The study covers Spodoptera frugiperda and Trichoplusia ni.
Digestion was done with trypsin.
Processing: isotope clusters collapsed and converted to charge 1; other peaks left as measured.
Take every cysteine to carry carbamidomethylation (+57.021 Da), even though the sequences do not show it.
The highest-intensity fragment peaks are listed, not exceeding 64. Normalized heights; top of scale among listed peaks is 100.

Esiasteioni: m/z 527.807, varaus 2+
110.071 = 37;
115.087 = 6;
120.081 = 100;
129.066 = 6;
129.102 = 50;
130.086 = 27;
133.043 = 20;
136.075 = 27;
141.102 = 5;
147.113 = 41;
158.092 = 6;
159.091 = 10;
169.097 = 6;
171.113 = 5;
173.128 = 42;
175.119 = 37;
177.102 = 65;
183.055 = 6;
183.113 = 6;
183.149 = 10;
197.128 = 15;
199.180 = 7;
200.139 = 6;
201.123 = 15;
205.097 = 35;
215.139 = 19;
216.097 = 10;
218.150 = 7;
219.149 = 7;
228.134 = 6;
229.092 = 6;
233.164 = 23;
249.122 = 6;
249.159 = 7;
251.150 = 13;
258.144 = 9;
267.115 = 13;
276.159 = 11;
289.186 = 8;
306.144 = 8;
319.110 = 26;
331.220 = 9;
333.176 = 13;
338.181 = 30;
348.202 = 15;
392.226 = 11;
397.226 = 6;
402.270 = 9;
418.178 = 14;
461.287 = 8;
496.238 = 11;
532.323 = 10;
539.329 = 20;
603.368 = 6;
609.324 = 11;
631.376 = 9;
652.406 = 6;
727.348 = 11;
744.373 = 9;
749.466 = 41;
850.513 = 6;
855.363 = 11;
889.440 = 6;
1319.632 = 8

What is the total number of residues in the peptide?
10 residues in total.

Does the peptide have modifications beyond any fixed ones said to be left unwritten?
No modifications to list.

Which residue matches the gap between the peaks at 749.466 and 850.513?
The spacing of 101.047 matches threonine (T), whose residue mass is 101.048.

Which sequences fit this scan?
GFTPLHLAAK
Estimated confidence: confident
Also possible: none

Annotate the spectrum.
120.081 (imm F) | 177.102 (a2) | 129.102 (y1-H2O) | 749.466 (y7) | 147.113 (y1) | 110.071 (imm H) | 205.097 (b2) | 130.086 (y1-NH3) | 539.329 (y5) | 201.123 (y2-NH3) | 348.202 (internal-PLH) | 251.150 (internal-LH) | 532.323 (internal-PLHLA) | 402.270 (y4) | 461.287 (internal-PLHL) | 306.144 (b3) | 289.186 (y3) | 218.150 (y2) | 850.513 (y8) | 249.122 (internal-FT) | 200.139 (y2-H2O)

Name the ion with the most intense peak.
The ion imm F accounts for m/z 120.081: the immonium ion of phenylalanine.

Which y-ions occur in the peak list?
y1, y2, y3, y4, y5, y7 and y8.